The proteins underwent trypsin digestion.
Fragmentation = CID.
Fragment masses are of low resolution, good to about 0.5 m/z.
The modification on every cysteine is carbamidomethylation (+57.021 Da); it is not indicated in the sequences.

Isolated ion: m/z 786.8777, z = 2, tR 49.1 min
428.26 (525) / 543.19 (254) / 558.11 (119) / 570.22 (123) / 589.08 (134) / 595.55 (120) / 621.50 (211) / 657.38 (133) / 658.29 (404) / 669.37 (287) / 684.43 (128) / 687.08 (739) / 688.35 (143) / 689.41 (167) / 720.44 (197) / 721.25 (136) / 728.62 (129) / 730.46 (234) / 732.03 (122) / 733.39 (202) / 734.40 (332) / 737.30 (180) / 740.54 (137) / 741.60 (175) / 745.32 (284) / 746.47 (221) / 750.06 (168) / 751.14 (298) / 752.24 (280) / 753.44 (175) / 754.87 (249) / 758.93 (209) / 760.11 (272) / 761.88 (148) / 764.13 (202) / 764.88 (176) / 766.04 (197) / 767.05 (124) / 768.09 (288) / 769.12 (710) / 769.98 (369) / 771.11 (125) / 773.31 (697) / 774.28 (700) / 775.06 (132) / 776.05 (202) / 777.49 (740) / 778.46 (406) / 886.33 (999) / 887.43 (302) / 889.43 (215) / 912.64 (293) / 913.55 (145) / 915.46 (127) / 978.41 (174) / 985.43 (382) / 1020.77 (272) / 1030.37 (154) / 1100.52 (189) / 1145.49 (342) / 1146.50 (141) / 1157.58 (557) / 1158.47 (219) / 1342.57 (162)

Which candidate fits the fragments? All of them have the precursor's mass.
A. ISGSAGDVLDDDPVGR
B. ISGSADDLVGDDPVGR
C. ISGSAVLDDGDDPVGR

ISGSAGDVLDDDPVGR, candidate A. How many b and y ions does each candidate match? 13 for A, 10 for B and 9 for C.

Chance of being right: 0.99
Assignments:
  428.26 y4
  543.19 y5
  570.22 b7-18
  658.29 y6
  669.37 b8-18
  687.08 y14^2+
  730.46 y15^2+
  773.31 y7
  777.49 precursor-18^2+
  886.33 y8
  887.43 y8 isotope
  915.46 b10
  985.43 y9
  1030.37 b11
  1100.52 y10
  1145.49 b12
  1146.50 b12 isotope
  1157.58 y11
  1158.47 y11 isotope